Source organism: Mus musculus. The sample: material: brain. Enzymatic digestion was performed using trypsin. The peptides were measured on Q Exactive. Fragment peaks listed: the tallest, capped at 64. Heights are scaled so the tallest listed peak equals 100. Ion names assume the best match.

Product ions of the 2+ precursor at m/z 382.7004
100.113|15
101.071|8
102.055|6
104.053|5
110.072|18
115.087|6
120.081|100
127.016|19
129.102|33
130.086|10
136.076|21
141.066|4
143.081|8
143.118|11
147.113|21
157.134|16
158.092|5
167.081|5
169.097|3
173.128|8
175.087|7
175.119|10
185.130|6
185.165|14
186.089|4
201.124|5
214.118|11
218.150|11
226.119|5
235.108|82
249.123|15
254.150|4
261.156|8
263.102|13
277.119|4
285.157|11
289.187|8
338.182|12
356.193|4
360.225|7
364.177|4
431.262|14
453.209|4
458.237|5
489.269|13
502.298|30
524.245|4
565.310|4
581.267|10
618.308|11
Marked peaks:
- int AA-CO, 115.087
- imm F, 120.081
- y(1)-H2O, 129.102
- y(1)-NH3, 130.086
- int AA, 143.081
- y(1), 147.113
- y(2)-NH3, 201.124
- int AAA, 214.118
- y(2), 218.150
- a(2), 235.108
- b(2), 263.102
- int AAAA, 285.157
- y(3), 289.187
- y(4), 360.225
- y(5), 431.262
- y(6), 502.298
Peptide candidates:
* DFAAAAAK, very strong, 99%
Mods: none | Calculated mass: 763.3865 Da | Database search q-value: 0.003 | Residues the ladder does not order: D1-F2